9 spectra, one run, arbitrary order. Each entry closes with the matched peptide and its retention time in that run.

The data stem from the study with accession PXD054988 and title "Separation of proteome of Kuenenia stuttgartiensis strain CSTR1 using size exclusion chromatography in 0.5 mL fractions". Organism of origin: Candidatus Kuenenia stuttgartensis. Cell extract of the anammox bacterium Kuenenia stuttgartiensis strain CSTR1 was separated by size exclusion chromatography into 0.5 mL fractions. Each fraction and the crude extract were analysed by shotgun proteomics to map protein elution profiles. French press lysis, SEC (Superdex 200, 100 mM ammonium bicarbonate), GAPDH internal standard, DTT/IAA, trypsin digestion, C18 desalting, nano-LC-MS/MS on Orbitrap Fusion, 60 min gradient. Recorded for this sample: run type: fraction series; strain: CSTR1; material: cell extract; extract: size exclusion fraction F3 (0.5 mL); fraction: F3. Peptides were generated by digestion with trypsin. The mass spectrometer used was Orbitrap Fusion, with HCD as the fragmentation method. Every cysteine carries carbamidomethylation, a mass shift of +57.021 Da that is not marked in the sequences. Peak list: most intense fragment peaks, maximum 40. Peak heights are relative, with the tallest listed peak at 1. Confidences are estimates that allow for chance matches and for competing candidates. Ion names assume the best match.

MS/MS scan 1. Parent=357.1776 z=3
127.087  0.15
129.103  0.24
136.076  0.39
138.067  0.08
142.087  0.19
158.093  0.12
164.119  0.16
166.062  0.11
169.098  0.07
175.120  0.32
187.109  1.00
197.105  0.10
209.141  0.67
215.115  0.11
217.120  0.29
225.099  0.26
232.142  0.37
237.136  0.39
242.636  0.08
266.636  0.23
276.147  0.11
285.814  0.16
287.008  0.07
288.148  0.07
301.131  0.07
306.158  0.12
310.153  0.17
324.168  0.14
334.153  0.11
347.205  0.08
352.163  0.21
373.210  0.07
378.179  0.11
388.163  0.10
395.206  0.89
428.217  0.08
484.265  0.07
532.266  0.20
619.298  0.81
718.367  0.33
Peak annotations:
175.120	y(1)
232.142	y(2)
395.206	y(3)
532.266	y(4)
266.636	y(4)²⁺
619.298	y(5)
310.153	y(5)²⁺
718.367	y(6)
428.217	y(7)²⁺
285.814	y(7)³⁺
352.163	b(3)
158.093	y(1)-NH3
215.115	y(2)-NH3
378.179	y(3)-NH3
334.153	b(3)-H2O
187.109	a(2)
324.168	a(3)
197.105	internal-SH-CO
209.141	internal-VH-CO
225.099	internal-SH
237.136	internal-VH
301.131	internal-HY
388.163	internal-SHY
136.076	imm. Y
Call: DVHVSHYGR [very high]
RT (min): 14.2

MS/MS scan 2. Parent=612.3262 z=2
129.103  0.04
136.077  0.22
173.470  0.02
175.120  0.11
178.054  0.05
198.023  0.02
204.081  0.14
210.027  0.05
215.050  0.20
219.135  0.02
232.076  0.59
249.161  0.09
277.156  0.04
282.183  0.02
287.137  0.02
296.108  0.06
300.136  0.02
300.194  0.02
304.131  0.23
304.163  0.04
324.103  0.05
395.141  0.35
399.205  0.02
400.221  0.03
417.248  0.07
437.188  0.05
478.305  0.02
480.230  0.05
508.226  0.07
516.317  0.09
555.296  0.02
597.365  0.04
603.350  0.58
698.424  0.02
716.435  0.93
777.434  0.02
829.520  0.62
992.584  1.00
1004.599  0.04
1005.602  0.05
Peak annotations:
175.120	y(1)
304.163	y(2)
417.248	y(3)
516.317	y(4)
603.350	y(5)
716.435	y(6)
829.520	y(7)
992.584	y(8)
232.076	b(2)
395.141	b(3)
508.226	b(4)
287.137	y(2)-NH3
400.221	y(3)-NH3
698.424	y(6)-H2O
204.081	a(2)
480.230	a(4)
249.161	internal-YI-CO
277.156	internal-YI
282.183	internal-ISV-H2O
296.108	internal-CY-CO
300.194	internal-ISV
324.103	internal-CY
437.188	internal-CYI
136.077	imm. Y
Call: ACYIISVIER [very high]
RT (min): 27.0

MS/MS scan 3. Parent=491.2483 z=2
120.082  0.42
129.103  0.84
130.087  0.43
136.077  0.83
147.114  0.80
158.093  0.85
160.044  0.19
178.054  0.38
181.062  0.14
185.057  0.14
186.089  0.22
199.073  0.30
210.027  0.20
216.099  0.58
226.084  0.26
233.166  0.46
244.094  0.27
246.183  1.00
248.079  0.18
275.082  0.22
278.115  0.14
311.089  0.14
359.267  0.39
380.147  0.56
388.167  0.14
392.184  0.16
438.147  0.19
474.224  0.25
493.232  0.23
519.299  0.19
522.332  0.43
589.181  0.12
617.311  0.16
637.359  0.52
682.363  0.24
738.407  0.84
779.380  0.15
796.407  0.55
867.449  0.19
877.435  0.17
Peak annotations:
147.114	y(1)
246.183	y(2)
359.267	y(3)
522.332	y(4)
637.359	y(5)
738.407	y(6)
867.449	y(7)
244.094	b(2)
129.103	y(1)-H2O
130.087	y(1)-NH3
226.084	b(2)-H2O
216.099	a(2)
380.147	internal-TDY
392.184	internal-DYI
493.232	internal-TDYI
136.077	imm. Y
Call: NETDYIVK [very high]
RT (min): 17.4

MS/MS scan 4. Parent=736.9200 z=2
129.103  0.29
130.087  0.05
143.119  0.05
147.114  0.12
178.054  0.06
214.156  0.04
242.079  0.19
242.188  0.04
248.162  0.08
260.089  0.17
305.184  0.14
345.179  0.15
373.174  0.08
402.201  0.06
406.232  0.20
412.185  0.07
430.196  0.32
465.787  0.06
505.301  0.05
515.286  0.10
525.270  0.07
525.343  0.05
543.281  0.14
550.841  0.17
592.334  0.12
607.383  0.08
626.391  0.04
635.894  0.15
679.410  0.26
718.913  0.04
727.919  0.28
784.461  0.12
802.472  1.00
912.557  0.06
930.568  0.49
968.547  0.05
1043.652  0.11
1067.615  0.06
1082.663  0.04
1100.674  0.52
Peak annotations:
147.114	y(1)
248.162	y(2)
305.184	y(3)
406.232	y(4)
505.301	y(5)
592.334	y(6)
802.472	y(8)
930.568	y(9)
465.787	y(9)²⁺
1043.652	y(10)
1100.674	y(11)
550.841	y(11)²⁺
607.383	y(12)²⁺
635.894	y(13)²⁺
679.410	y(14)²⁺
260.089	b(3)
373.174	b(4)
430.196	b(5)
543.281	b(6)
968.547	b(10)
1067.615	b(11)
129.103	y(1)-H2O
130.087	y(1)-NH3
784.461	y(8)-H2O
912.557	y(9)-H2O
1082.663	y(11)-H2O
242.079	b(3)-H2O
412.185	b(5)-H2O
525.270	b(6)-H2O
345.179	a(4)
402.201	a(5)
515.286	a(6)
727.919	parent-H2O²⁺
242.188	internal-IK
Call: DSGIGIKPISVTGTK [very high]
RT (min): 21.4

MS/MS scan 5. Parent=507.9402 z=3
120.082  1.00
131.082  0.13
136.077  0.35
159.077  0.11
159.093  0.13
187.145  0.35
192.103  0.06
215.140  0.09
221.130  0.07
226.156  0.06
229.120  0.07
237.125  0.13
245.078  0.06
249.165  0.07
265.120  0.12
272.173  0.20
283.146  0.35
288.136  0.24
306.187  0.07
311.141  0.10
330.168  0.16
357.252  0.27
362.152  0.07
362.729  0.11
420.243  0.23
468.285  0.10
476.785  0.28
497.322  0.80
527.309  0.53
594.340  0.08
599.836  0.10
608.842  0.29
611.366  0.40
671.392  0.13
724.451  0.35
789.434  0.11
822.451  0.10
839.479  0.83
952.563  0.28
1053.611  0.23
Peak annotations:
272.173	y(2)
497.322	y(4)
249.165	y(4)²⁺
611.366	y(5)
306.187	y(5)²⁺
724.451	y(6)
362.729	y(6)²⁺
839.479	y(7)
420.243	y(7)²⁺
952.563	y(8)
476.785	y(8)²⁺
1053.611	y(9)
527.309	y(9)²⁺
608.842	y(10)²⁺
159.077	b(2)
594.340	y(5)-NH3
822.451	y(7)-NH3
599.836	y(10)-H2O²⁺
288.136	b(3)-H2O
131.082	a(2)
187.145	internal-TI-CO
215.140	internal-TI
226.156	internal-PK
229.120	internal-ID
237.125	internal-YT-CO
265.120	internal-YT
283.146	internal-FY-CO
311.141	internal-FY
330.168	internal-TID
120.082	imm. F
136.077	imm. Y
Call: GTFYTIDLNPKPR [very high]
RT (min): 23.5

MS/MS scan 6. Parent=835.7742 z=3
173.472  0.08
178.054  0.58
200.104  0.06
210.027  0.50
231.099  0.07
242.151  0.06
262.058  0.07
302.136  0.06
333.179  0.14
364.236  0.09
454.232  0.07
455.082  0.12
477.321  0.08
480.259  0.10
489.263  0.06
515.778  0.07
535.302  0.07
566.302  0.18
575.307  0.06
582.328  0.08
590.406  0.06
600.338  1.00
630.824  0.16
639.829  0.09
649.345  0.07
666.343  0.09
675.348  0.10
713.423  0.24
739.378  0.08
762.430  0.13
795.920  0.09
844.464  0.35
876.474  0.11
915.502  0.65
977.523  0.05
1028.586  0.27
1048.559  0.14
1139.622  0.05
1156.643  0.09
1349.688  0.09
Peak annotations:
333.179	y(3)
600.338	y(6)
713.423	y(7)
844.464	y(8)
915.502	y(9)
1028.586	y(10)
1156.643	y(11)
242.151	b(2)
535.302	b(5)
649.345	b(6)
762.430	b(7)
876.474	b(8)
977.523	b(9)
489.263	b(9)²⁺
1048.559	b(10)
575.307	b(11)²⁺
639.829	b(12)²⁺
1349.688	b(13)
675.348	b(13)²⁺
739.378	b(14)²⁺
795.920	b(15)²⁺
582.328	y(6)-H2O
1139.622	y(11)-NH3
480.259	b(9)-H2O²⁺
515.778	b(10)-H2O²⁺
566.302	b(11)-H2O²⁺
630.824	b(12)-H2O²⁺
666.343	b(13)-H2O²⁺
200.104	internal-AQ
231.099	internal-TE
302.136	internal-ATE
454.232	internal-PGIGE
Call: LQGHVNINTATEAQLAMLPGIGEK [very high]
RT (min): 28.2

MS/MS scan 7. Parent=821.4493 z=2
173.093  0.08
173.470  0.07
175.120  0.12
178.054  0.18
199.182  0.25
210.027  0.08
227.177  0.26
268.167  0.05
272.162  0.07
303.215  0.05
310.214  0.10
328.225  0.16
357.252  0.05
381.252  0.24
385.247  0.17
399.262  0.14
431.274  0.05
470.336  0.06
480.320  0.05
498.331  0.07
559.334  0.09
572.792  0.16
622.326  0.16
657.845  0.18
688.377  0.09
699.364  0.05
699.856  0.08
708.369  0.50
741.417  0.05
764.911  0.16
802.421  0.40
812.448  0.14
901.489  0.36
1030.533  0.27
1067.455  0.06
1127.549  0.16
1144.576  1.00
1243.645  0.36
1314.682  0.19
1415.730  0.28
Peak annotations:
175.120	y(1)
303.215	y(2)
431.274	y(3)
559.334	y(4)
688.377	y(5)
802.421	y(6)
901.489	y(7)
1030.533	y(8)
1144.576	y(9)
572.792	y(9)²⁺
1243.645	y(10)
622.326	y(10)²⁺
1314.682	y(11)
657.845	y(11)²⁺
1415.730	y(12)
708.369	y(12)²⁺
764.911	y(13)²⁺
227.177	b(2)
328.225	b(3)
399.262	b(4)
498.331	b(5)
741.417	b(7)
1127.549	y(9)-NH3
699.364	y(12)-H2O²⁺
699.856	y(12)-NH3²⁺
310.214	b(3)-H2O
381.252	b(4)-H2O
480.320	b(5)-H2O
199.182	a(2)
470.336	a(5)
812.448	parent-H2O²⁺
173.093	internal-TA
272.162	internal-TAV
385.247	internal-LTAV
Call: ILTAVNEVNEQQKR [very high]
RT (min): 17.7

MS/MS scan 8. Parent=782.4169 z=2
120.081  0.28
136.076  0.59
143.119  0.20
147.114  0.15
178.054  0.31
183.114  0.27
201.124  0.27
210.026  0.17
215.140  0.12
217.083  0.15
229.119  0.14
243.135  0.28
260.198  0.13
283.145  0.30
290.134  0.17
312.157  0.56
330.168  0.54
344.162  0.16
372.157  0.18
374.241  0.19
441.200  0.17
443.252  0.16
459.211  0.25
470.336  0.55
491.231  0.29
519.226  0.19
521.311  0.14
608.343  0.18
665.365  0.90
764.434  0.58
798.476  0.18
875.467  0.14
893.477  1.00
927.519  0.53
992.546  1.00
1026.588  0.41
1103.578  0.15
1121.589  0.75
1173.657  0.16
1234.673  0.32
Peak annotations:
147.114	y(1)
374.241	y(4)
521.311	y(5)
608.343	y(6)
665.365	y(7)
764.434	y(8)
893.477	y(9)
992.546	y(10)
1121.589	y(11)
1234.673	y(12)
201.124	b(2)
330.168	b(3)
443.252	b(4)
875.467	y(9)-H2O
1103.578	y(11)-H2O
183.114	b(2)-H2O
312.157	b(3)-H2O
215.140	internal-EL-CO
217.083	internal-SE
229.119	internal-EV
243.135	internal-EL
459.211	internal-SELE
120.081	imm. F
Call: LSELEVEVGSFGAVK [very high]
RT (min): 28.8

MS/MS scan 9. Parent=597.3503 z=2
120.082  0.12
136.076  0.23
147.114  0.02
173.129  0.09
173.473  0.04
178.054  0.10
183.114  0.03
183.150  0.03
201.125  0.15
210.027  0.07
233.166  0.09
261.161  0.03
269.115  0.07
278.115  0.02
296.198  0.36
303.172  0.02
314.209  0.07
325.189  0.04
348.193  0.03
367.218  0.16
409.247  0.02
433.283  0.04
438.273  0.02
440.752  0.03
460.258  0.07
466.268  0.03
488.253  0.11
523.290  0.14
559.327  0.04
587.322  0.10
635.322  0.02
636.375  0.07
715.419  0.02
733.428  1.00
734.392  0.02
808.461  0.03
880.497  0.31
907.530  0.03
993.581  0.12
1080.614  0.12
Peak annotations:
147.114	y(1)
409.247	y(3)
466.268	y(4)
523.290	y(5)
636.375	y(6)
733.428	y(7)
367.218	y(7)²⁺
880.497	y(8)
440.752	y(8)²⁺
993.581	y(9)
1080.614	y(10)
201.125	b(2)
314.209	b(3)
183.114	b(2)-H2O
296.198	b(3)-H2O
173.129	a(2)
233.166	internal-LF-CO
261.161	internal-LF
278.115	internal-GGY
325.189	internal-PLGG
348.193	internal-SLF
488.253	internal-PLGGY
587.322	internal-PLGGYV
120.082	imm. F
136.076	imm. Y
Call: LSLFPLGGYVK [very high]
RT (min): 31.2